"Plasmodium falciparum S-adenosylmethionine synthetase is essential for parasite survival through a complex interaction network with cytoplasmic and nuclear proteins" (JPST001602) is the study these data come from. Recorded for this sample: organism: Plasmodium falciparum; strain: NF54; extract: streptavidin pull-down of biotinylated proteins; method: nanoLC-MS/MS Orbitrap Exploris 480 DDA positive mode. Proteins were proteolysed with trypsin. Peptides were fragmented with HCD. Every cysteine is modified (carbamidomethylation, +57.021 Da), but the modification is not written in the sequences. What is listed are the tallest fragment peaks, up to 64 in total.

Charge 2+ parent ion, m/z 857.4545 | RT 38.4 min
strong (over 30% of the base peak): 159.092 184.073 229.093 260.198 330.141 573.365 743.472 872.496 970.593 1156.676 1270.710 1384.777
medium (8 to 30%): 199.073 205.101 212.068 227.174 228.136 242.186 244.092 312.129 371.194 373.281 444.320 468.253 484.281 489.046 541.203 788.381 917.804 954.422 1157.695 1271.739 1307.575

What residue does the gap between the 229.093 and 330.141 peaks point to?
A gap of 101.048 fits threonine (T), residue mass 101.048.

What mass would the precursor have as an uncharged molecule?
Computed: 1712.894 Da. Method: (m/z − 1.00728) × 2.

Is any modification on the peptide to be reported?
No reportable modification.

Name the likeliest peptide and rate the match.
1. NNTNNWNLGIEAIIK, 0.99

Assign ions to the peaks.
743.472 y7, 229.093 b2, 970.593 y9, 260.198 y2, 1156.676 y10, 1270.710 y11, 159.092 immonium W, 573.365 y5, 1384.777 y12, 330.141 b3, 444.320 y4, 371.194 internal GIEA, 954.422 b8-NH3, 373.281 y3, 228.136 internal NL, 312.129 b3-H2O, 212.068 b2-NH3, 227.174 internal II, 541.203 b5-NH3, 242.186 y2-H2O

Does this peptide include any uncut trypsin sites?
No missed cleavages.

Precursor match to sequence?
The error is +5.8 ppm relative to the theoretical m/z of 857.4496.

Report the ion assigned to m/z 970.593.
That peak, m/z 970.593, is y9: the last 9 residues (NLGIEAIIK), charge 1+.